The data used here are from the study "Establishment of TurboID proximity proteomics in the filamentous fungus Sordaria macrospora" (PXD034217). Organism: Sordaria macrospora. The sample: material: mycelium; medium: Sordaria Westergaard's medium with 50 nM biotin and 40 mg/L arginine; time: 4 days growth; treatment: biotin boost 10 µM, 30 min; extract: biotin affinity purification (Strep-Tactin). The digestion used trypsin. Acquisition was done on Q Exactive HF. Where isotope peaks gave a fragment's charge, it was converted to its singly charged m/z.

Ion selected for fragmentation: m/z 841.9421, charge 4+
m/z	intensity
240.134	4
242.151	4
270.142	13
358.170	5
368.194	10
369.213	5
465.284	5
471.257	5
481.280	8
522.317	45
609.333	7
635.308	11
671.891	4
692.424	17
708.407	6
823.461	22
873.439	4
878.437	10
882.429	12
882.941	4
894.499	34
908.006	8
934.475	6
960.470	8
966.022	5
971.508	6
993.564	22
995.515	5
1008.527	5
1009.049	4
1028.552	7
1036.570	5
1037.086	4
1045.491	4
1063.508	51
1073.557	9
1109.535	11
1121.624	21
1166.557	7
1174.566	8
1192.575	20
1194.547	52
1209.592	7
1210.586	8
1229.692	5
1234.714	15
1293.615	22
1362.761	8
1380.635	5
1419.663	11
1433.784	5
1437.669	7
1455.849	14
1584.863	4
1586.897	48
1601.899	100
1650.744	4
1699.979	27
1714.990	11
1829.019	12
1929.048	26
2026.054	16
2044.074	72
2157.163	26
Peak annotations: internal PAA 240.134 | a2 242.151 | b2 270.142 | b6-NH3(2+) 358.170 | internal PAAQ 368.194 | b3 369.213 | internal PAAQL 481.280 | y4 522.317 | y11-NH3(2+) 609.333 | b5 635.308 | y6 692.424 | y7 823.461 | b16-H2O(2+) 873.439 | b16(2+) 882.429 | y8 894.499 | b8 934.475 | y9 993.564 | y20(2+) 1036.570 | b9-H2O 1045.491 | b9 1063.508 | y10 1121.624 | a10 1166.557 | b10 1194.547 | y11 1234.714 | b11 1293.615 | y12 1362.761 | b12 1380.635 | b13-H2O 1419.663 | y13 1433.784 | b13 1437.669 | y15-NH3 1584.863 | y15 1601.899 | y16 1714.990 | y17 1829.019
Putative IDs:
1) [Formyl]-LQVEHPTTEMVSGVNLPAAQLQVAMGIPLHR [favoured]